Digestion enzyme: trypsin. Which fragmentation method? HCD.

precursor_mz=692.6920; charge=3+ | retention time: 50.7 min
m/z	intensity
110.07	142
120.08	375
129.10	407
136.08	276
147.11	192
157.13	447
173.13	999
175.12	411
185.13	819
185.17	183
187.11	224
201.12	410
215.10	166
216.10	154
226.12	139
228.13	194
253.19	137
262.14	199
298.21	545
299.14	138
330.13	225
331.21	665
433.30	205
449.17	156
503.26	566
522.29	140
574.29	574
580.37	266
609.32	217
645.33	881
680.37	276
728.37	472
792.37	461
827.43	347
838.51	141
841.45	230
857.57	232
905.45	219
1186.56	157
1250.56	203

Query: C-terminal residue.
Arginine, written R.

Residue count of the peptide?
A total of 21 residues.

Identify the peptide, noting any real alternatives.
ALLVTNTLGC[+57.0215]GALM[+15.9949]AAGDGVR, 99%

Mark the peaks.
157.13 is a2, 175.12 is y1, 185.13 is b2, 216.10 is internal TN, 298.21 is b3, 331.21 is y3, 503.26 is y5, 574.29 is y6, 645.33 is y7, 728.37 is y8-CH4SO, 792.37 is y8, 841.45 is y9-CH4SO, 905.45 is y9, 1186.56 is y13-CH4SO, 1250.56 is y13
Probable co-eluting peptide: SLNNQFASFIDK [z=2] - 147.11 is y1, 201.12 is b2, 262.14 is y2, 522.29 is y4, 609.32 is y5, 680.37 is y6, 827.43 is y7